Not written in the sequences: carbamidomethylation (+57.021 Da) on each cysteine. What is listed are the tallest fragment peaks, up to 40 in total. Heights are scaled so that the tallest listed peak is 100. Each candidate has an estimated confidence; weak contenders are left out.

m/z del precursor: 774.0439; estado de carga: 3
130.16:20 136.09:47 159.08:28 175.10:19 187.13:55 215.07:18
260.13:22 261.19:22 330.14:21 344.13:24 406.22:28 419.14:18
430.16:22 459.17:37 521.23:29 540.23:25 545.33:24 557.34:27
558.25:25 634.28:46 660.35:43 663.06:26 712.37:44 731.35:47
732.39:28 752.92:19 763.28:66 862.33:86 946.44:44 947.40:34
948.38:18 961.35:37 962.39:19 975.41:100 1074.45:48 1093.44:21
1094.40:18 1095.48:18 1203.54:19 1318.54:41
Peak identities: 260.13 is y2+; 545.33 is y5+; 660.35 is y6+; 731.35 is y7+; 430.16 is y8++; 946.44 is y9+; 1093.44 is y10+; 557.34 is y14+++; 712.37 is y18+++; 187.13 is b2+; 130.16 is y1-NH3+; 419.14 is b4-H2O+; 136.09 is Y immonium; 159.08 is W immonium; 732.39 is y7+ isotope; 947.40 is y9+ isotope; 1094.40 is y10+ isotope
Likeliest peptide: EGSYVDKWYVFSQAN(+0.98)GEVLK
Confidence: 0.90
Explained intensity: 41%
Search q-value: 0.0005
Protein: Methyltransferase type 12 (Tery_2156, Q113D4)
Species: Trichodesmium erythraeum
Observed mass: 2319.110 Da

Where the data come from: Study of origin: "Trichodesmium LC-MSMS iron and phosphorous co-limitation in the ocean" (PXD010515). The sample analysed here came from Trichodesmium erythraeum IMS101. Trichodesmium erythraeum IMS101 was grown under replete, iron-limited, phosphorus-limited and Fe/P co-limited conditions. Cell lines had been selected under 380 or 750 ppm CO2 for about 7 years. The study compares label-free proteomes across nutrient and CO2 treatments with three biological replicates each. Sample conditions: strain: IMS101. The peptides come from proteins digested with trypsin. Instrument of acquisition: Orbitrap Fusion. Fragment masses are of low resolution, good to about 0.5 m/z.